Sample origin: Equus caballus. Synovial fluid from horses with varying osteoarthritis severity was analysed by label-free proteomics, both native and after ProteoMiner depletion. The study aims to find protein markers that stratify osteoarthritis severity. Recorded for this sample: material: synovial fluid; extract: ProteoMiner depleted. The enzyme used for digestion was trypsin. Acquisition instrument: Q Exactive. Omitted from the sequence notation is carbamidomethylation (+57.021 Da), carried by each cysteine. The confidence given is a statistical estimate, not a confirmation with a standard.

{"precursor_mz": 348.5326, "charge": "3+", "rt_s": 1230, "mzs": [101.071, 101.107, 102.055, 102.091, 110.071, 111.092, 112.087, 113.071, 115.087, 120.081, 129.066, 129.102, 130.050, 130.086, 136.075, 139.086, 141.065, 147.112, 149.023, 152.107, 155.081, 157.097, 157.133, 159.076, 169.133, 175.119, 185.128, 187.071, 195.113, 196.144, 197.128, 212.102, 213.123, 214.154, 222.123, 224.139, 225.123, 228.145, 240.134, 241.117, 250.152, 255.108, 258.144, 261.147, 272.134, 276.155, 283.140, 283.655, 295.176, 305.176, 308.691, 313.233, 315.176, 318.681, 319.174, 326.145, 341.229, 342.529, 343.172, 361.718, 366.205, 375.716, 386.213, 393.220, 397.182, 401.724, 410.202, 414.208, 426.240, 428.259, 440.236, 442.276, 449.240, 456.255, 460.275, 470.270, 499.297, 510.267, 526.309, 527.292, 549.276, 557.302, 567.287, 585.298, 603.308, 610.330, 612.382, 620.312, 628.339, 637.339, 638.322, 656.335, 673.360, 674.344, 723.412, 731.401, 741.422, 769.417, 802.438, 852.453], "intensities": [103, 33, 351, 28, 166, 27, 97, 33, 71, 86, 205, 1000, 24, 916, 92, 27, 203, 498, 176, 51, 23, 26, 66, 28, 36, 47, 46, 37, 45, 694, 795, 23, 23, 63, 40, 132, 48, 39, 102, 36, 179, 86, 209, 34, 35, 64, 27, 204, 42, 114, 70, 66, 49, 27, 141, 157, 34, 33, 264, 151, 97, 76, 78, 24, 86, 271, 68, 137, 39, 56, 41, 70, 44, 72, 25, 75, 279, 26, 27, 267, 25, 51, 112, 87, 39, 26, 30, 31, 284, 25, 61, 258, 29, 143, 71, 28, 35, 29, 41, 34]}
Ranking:
1) QLADRALEK (near certain, 99%)
Mods: none | Precursor error: -1.1 ppm | Matched intensity: 46% | Organism: Equus caballus | Neutral mass: 1042.576 Da
Labelled peaks: y1 (147.112); y2 (276.155); y4 (460.275); y5(2+) (308.691); y6 (731.401); y6(2+) (366.205); y7 (802.438); y7(2+) (401.724); b8(2+) (449.240); y1-18 (129.102); y1-17 (130.086); y2-18 (258.144); b2-18 (224.139); b2-17 (225.123); b3-18 (295.176); b4-18 (410.202); b5-17 (567.287); b5-18(2+) (283.655); b6-18 (637.339); b6-17 (638.322); b6-18(2+) (319.174); b7-18(2+) (375.716); b8-18(2+) (440.236); a1 (101.071); a2 (214.154); prec-18(3+) (342.529); internal RAL (341.229); internal ADR (343.172); internal ADRA (414.208); internal LADR (456.255); internal RALE (470.270); Imm-K (101.107); Imm-E (102.055); Imm-R-17 (112.087)